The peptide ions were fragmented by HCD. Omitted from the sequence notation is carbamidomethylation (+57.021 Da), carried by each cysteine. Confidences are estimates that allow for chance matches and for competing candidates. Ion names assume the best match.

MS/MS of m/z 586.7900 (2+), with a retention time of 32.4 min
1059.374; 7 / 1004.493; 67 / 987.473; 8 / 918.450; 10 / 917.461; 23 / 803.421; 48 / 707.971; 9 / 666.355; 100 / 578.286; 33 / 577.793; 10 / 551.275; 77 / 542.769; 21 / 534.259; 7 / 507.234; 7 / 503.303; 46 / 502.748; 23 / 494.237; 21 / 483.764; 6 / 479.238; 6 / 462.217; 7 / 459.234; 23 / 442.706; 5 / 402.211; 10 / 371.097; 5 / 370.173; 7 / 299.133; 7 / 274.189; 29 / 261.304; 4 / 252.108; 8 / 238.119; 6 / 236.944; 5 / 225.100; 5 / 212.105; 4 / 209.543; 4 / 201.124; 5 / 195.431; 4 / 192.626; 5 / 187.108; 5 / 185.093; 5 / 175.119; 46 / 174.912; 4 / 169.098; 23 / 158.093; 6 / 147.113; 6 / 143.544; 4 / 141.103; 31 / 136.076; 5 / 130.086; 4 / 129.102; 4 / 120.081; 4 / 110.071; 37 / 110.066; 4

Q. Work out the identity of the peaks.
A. 110.071 (H immonium) | 136.076 (Y immonium) | 141.103 (a2) | 158.093 (y1-NH3) | 169.098 (b2) | 175.119 (y1) | 185.093 (int. PS) | 201.124 (int. SL) | 238.119 (b3-H2O) | 252.108 (int. NH) | 299.133 (int. PSN) | 370.173 (b4) | 402.211 (y6 2+) | 459.234 (y7 2+) | 479.238 (a5) | 494.237 (y8-NH3 2+) | 502.748 (y8 2+) | 507.234 (b5) | 542.769 (y9-NH3 2+) | 551.275 (y9 2+) | 577.793 (precursor-H2O 2+) | 578.286 (precursor-NH3 2+) | 666.355 (y5) | 803.421 (y6) | 917.461 (y7) | 987.473 (y8-NH3) | 1004.493 (y8)

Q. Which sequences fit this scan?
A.
1) APSNHYSLQR (prob. 90%)